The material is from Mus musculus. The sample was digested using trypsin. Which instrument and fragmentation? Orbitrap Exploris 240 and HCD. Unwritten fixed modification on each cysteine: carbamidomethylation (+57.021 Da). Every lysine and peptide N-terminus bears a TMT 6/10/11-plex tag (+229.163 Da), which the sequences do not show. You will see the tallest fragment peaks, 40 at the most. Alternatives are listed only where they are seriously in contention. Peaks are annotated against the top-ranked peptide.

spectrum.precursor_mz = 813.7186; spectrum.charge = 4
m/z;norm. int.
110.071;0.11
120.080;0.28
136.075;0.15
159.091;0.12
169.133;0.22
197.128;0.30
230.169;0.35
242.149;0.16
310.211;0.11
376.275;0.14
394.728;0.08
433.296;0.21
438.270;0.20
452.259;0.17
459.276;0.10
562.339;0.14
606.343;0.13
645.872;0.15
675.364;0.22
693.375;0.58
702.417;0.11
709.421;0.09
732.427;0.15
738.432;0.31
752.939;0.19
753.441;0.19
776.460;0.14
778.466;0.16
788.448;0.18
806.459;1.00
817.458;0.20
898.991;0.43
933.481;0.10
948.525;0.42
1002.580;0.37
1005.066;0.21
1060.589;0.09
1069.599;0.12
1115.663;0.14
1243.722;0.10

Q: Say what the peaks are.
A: y1 +K (376.275); y2 +G (433.296); y3 +E (562.339); y6 +DQQ (933.481); y7^2+ +K (645.872); y8^2+ +L (702.417); y9^2+ +T (752.939); y10^2+ +E (817.458); y11^2+ +Y (898.991); y12^2+ +V (948.525); y13^2+ +I (1005.066); b3 +TGA (459.276); b4 +F (606.343); b5 +S (693.375); b6 +I (806.459); b8 +PV (1002.580); b9 +I (1115.663); b10 +Q (1243.722); y14-NH3^2+ (1060.589); b5-H2O (675.364); b6-H2O (788.448); a6 (778.466); internal PV-CO (169.133); internal PV (197.128); internal IQ (242.149); internal IPV (310.211); internal PVIQ (438.270); imm. F (120.080); imm. Y (136.075); tag ion (230.169); y9^2+ M+1 (753.441)

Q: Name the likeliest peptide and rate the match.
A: TGAFSIPVIQIVYETLKDQQEGK [firm]

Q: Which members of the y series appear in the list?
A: y1, y2, y3, y6, y7, y8, y9, y10, y11, y12 and y13.

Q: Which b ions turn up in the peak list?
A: b3, b4, b5, b6, b8, b9 and b10.